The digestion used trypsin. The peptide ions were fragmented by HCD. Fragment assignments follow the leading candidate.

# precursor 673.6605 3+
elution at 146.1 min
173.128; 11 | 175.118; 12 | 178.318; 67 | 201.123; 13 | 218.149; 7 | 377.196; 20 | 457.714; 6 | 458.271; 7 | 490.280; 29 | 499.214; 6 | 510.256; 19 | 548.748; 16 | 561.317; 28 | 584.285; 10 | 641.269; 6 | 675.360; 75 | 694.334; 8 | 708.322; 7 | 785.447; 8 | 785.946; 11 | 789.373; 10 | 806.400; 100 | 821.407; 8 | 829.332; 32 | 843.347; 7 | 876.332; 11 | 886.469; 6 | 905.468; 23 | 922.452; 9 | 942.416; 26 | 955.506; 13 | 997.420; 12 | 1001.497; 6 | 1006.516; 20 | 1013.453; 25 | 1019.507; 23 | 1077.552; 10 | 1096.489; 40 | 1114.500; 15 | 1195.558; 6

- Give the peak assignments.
  175.118: y1
377.196: y3
490.280: y4
561.317: y5
675.360: y6
806.400: y7
905.468: y8
1006.516: y9
1077.552: y10
201.123: b2
641.269: b6
829.332: b8
942.416: b9
1013.453: b10
1114.500: b11
789.373: y7-NH3
1096.489: b11-H2O
548.748: b11-H2O++
1195.558: b12-H2O
173.128: a2

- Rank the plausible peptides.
  VTGDHMGMLATVMNALAMR
Est. probability: 0.99

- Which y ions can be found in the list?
  y1, y3, y4, y5, y6, y7, y8, y9 and y10.

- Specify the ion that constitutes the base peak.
  m/z 806.400 = y7; the last 7 residues (MNALAMR), charge 1+.